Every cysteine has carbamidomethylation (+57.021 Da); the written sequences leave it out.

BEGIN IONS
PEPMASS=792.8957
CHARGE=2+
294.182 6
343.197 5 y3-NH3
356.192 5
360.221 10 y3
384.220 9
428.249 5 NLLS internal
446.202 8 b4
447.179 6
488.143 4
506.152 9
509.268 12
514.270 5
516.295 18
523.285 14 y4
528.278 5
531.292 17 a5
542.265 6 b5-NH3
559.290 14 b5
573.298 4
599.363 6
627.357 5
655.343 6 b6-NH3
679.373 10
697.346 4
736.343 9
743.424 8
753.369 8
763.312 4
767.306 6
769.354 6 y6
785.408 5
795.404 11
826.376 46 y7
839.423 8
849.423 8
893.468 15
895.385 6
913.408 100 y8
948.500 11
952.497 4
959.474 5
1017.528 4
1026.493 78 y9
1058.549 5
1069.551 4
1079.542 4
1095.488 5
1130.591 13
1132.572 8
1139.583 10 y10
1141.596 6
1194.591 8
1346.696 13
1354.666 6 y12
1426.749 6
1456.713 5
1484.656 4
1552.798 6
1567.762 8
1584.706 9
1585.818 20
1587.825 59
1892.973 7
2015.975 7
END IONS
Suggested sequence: VMTNLLSGMDYNVK
Certainty: 0.99
Chemical formula: C68H113N17O22S2
Calculated mass: 1583.7688 Da
Mass error: +5.1 ppm
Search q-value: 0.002
Protein: Collagen alpha-1(XIV) chain (Col14a1, Q80X19)
Residues: 886-899
Neutral mass: 1583.777 Da
Stretches of unproven order: V1-M2, T3-N4, M9-D10, N12-K14

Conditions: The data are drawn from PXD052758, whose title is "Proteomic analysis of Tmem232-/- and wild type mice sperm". The analysed material came from Mus musculus. The sample: material: sperm from caudal epididymis; time: 8 weeks old; multiplexed genotypes: Tmem232 knockout and wild type. Proteins were proteolysed with trypsin. What were the spectra measured on? timsTOF Pro. Charge deconvolution was applied to those fragments whose charge was readable.